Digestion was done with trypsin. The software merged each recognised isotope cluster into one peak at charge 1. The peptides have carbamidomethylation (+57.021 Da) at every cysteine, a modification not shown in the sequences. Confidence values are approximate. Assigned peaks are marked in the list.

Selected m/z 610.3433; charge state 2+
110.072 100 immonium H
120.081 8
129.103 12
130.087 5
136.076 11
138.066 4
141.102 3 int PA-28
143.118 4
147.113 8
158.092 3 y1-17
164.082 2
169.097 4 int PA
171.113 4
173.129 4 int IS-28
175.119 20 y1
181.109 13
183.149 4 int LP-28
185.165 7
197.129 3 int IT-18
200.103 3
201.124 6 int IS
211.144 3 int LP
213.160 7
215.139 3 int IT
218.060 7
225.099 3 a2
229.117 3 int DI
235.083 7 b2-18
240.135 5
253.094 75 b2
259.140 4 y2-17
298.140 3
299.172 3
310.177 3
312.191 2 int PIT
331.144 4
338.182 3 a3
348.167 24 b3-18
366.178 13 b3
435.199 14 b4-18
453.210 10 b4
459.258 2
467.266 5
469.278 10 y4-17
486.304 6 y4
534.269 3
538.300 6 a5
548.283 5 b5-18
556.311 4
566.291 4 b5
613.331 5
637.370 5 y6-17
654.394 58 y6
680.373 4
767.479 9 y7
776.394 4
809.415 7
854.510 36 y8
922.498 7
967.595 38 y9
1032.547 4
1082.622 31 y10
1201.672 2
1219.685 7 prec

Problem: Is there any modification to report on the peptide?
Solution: Nope.

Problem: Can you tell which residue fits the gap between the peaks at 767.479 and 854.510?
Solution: Subtraction gives 87.031, which matches the residue mass of serine (S) (87.032).

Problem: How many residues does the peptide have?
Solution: Peptide length = 11 residues.

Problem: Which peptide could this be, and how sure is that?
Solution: HDISLPAPITR
Assignment confidence: 99%

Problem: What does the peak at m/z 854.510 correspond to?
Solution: m/z 854.510, ion y8, the last 8 residues (SLPAPITR), charge 1+.

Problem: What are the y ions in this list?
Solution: y1, y4, y6, y7, y8, y9 and y10.